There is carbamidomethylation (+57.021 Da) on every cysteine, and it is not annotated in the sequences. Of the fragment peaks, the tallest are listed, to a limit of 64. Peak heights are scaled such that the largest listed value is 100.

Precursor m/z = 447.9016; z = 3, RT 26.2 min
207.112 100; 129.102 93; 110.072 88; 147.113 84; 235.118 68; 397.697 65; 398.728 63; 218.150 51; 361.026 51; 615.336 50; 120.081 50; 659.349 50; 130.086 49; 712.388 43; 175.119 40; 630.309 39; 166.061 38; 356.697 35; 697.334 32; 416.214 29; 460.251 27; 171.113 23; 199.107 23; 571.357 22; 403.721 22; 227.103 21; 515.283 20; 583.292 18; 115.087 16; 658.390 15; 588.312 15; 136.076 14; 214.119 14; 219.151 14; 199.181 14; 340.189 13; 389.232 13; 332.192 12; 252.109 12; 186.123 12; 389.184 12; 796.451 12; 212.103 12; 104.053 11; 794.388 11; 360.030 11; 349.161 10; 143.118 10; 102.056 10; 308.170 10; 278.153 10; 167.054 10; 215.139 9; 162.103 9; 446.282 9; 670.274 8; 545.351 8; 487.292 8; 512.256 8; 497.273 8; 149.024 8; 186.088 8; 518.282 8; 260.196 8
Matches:
  KGTEVDPPELEK | 0.99
Elemental formula: C58H96N14O22; Monoisotopic mass: 1340.6824 Da; Error: +0.5 ppm; Backbone bonds with an ion: 7 of 11; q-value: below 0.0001; Source protein: Uncharacterized protein (MXAN_6757, Q1CXJ9); Location: 44-55; Organism: Myxococcus xanthus; Order not shown by the fragments: K1-G2, T3-E4, E9-E11
Ion assignments: 102.056 E immonium, 129.102 y1-H2O, 130.086 y1-NH3, 147.113 y1, 186.123 b2, 308.170 y5^2+, 340.189 int. PEL, 356.697 y6^2+, 416.214 b4, 497.273 b5-H2O, 515.283 b5, 518.282 y4, 615.336 y5, 630.309 b6, 712.388 y6
Probable second peptide in the scan: TPNASFMK/2 at m/z 448.22, with 199.107 b2, 278.153 y2, 512.256 y4, 583.292 y5, 697.334 y6, 794.388 y7

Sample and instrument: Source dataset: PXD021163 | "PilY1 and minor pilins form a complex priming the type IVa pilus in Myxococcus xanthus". Sample: Myxococcus xanthus DK 1622. The sample: strain: DK1622 derivative. The digesting enzyme was trypsin. Instrument: Q Exactive.